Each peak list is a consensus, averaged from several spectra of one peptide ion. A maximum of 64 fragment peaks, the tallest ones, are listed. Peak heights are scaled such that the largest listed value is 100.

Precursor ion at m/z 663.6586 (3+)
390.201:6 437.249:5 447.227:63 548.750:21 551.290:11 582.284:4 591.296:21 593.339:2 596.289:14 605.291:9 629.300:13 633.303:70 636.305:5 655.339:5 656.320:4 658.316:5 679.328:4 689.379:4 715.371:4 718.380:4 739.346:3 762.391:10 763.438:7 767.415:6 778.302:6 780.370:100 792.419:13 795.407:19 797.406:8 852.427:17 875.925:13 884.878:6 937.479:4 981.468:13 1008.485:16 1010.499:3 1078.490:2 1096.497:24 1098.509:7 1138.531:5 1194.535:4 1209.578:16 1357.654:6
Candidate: LVHSGGPFGEN[Deamidated]IFWGSAGR
Est. probability: 99%
Modified residues: deamidation on N11
Chemical formula: C91H129N25O26
Explained intensity: 72%
Labelled peaks: {"390.201": "y4", "447.227": "y5", "633.303": "y6", "780.370": "y7", "1008.485": "y9", "1194.535": "y11", "437.249": "b4", "551.290": "b6", "795.407": "b8", "852.427": "b9", "981.468": "b10", "1096.497": "b11", "548.750": "b11++", "1209.578": "b12", "605.291": "b12++", "739.346": "y14-H2O++", "1078.490": "b11-H2O", "596.289": "b12-H2O++", "767.415": "a8"}

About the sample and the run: The sample originates from Zea mays. Ion dissociation was performed by CID.